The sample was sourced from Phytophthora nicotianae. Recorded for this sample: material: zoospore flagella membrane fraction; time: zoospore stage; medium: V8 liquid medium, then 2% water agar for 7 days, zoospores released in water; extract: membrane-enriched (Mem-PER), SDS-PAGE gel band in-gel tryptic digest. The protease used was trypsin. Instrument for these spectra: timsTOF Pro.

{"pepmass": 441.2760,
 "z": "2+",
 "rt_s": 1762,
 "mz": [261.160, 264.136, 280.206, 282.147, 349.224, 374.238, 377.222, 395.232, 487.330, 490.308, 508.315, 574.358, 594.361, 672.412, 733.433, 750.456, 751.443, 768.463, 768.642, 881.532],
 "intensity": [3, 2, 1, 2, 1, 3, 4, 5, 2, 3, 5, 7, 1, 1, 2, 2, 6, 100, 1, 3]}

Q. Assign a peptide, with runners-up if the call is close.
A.
#1 ISPPILNK (0.95)

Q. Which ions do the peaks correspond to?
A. {"261.16": "y2", "264.14": "SPP-H2O internal", "282.15": "SPP internal", "374.24": "y3", "377.22": "b4-H2O", "395.23": "b4", "487.33": "y4", "490.31": "b5-H2O", "508.32": "b5", "750.46": "y7-H2O", "751.44": "y7-NH3", "768.46": "y7"}

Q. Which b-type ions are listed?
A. b4 and b5.

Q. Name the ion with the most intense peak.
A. At m/z 768.463 the ion is y7, which denotes the last 7 residues (SPPILNK), charge 1+.

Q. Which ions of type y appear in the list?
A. y2, y3, y4 and y7.